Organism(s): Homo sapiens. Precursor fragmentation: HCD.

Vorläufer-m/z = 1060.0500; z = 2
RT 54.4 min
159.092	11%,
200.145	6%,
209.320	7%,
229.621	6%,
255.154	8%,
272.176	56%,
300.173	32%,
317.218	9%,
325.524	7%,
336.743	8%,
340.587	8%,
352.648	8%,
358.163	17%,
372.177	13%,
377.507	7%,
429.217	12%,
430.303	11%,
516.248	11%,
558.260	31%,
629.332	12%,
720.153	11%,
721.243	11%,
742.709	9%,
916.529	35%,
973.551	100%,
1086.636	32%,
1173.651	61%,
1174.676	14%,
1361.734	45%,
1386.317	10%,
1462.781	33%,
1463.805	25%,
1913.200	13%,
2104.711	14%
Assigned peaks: 159.092 (imm. W), 272.176 (a2), 300.173 (b2), 317.218 (y3), 358.163 (internal-EEV), 372.177 (internal-IEE), 429.217 (b3), 430.303 (y4), 558.260 (b4), 916.529 (y8), 973.551 (y9), 1086.636 (y10), 1361.734 (y13), 1462.781 (y14)
Candidates, best first: {"WIEEVTGMSIGPNFQLGLK": 0.99}
PTMs: none; Formula: C97H151N23O28S; Theoretical neutral mass: 2118.0820 Da; Intensity explained: 63%; Cleavages seen: 10 of 18; Protein match: Calponin-3 (CNN3, Q15417); Position in protein: 35-53; Taxon: Homo sapiens; Measured neutral mass: 2118.085 Da; Stretches of unproven order: W1-I2, G7-S9, P12-Q15, G17-K19